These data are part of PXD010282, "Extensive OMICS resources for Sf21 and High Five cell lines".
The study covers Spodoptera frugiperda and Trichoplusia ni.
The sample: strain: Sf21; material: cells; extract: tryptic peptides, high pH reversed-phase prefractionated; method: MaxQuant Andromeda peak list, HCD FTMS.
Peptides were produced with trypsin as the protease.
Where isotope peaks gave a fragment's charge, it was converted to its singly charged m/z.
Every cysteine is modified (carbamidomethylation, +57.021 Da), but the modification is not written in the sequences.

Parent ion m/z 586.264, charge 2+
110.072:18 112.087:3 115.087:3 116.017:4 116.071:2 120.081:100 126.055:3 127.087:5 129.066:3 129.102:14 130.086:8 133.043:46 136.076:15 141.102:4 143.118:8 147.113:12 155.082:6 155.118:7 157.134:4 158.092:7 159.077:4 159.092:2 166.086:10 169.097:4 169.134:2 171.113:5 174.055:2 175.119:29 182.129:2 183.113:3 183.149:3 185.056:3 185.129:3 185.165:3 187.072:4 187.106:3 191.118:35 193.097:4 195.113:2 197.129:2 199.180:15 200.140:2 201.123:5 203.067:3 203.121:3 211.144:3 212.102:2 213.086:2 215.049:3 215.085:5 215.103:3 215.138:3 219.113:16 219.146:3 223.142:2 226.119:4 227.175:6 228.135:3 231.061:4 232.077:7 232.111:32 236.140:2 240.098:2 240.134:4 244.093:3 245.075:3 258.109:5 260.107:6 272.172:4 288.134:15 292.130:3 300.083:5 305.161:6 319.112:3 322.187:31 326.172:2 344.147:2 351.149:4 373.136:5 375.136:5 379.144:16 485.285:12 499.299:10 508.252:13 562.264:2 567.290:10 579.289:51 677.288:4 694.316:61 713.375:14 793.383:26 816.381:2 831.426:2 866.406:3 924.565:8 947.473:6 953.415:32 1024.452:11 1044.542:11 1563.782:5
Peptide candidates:
  FACVDAGEFR 0.99
Measured neutral mass: 1170.513 Da
Specificity: one end was not made by the enzyme
Matched peaks: {"175.119": "y1", "322.187": "y2", "508.252": "y4", "579.289": "y5", "694.316": "y6", "793.383": "y7", "953.415": "y8", "1024.452": "y9", "219.113": "b2", "379.144": "b3", "158.092": "y1-NH3", "305.161": "y2-NH3", "562.264": "y5-NH3", "677.288": "y6-NH3", "191.118": "a2", "351.149": "a3", "129.066": "int AG", "159.077": "int DA-CO", "187.072": "int DA", "187.106": "int VD-CO", "215.103": "int VD", "232.077": "int AC", "232.111": "int CV-CO", "240.098": "int AGE-H2O", "244.093": "int DAG", "258.109": "int AGE", "260.107": "int CV", "373.136": "int DAGE", "375.136": "int CVD", "112.087": "imm. R-NH3", "120.081": "imm. F", "133.043": "imm. C(cam)"}